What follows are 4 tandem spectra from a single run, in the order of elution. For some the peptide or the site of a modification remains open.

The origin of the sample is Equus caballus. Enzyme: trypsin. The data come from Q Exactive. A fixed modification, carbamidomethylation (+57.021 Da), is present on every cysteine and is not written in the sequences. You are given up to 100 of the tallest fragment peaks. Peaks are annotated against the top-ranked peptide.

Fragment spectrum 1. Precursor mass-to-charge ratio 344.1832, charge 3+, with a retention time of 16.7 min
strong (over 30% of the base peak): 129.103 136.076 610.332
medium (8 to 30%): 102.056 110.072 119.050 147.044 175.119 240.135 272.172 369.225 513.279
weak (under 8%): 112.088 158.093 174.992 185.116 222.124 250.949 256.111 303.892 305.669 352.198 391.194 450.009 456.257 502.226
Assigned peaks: 102.06 is E immonium, 112.09 is R-NH3 immonium, 136.08 is Y immonium, 158.09 is y1-NH3, 175.12 is y1, 185.12 is y3^2+, 272.17 is y2, 305.67 is y6^2+, 352.20 is y3-NH3, 369.23 is y3, 456.26 is y4, 513.28 is y5, 610.33 is y6
Peptide: YEKPGSPPR (very high, 99%)
Chemical formula: C46H71N13O14
Calculated monoisotopic mass: 1029.5243 Da
Precursor error: +3.3 ppm
Cleavages seen: 6 of 8

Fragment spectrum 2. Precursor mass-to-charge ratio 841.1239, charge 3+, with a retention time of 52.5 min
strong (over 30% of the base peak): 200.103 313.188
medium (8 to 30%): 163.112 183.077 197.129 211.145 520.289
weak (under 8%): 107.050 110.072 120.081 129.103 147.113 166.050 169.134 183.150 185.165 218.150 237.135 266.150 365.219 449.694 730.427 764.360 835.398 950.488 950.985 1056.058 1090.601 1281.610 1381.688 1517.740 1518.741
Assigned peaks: 110.07 is H immonium, 120.08 is F immonium, 129.10 is y1-H2O, 147.11 is y1, 169.13 is int. VP-CO, 183.08 is b2-NH3, 183.15 is int. PL-CO, 197.13 is int. VP, 200.10 is b2, 211.15 is int. PL, 218.15 is y2, 237.14 is int. VH, 313.19 is b3, 520.29 is int. PVSVH, 764.36 is y7, 835.40 is y8, 950.49 is y18^2+, 950.99 is y18^2+ isotope, 1281.61 is y12, 1517.74 is y14, 1518.74 is y14 isotope
Peptide: AQLVPLPVSVHVEFAVAATDCVAK (high, 90%)
Chemical formula: C114H185N29O33S
Calculated monoisotopic mass: 2520.3410 Da
Precursor error: +3.5 ppm
Cleavages seen: 9 of 23

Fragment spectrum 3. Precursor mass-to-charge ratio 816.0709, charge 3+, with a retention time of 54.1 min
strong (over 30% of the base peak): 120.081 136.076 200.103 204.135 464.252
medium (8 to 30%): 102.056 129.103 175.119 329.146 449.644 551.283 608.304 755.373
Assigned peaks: 102.06 is E immonium, 120.08 is F immonium, 129.10 is y1-H2O, 136.08 is Y immonium, 200.10 is b2, 204.14 is y2, 329.15 is b3, 464.25 is y4, 551.28 is y5, 608.30 is y6, 755.37 is y7
Peptide: AQEIFGSDENLVFQLFGSPYGK (high, 90%)
Chemical formula: C113H164N26O35
Calculated monoisotopic mass: 2445.1852 Da
Precursor error: +2.3 ppm
Cleavages seen: 7 of 21

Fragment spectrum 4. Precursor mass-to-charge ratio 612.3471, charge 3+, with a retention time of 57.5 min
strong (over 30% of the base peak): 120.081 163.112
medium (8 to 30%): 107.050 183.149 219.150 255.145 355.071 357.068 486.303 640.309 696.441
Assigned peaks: 120.08 is F immonium, 255.15 is y2-NH3, 486.30 is y4, 640.31 is b6, 696.44 is y6
Peptide: (-17.03)-QPFVQGLAPFAPITLPR (low, 60%)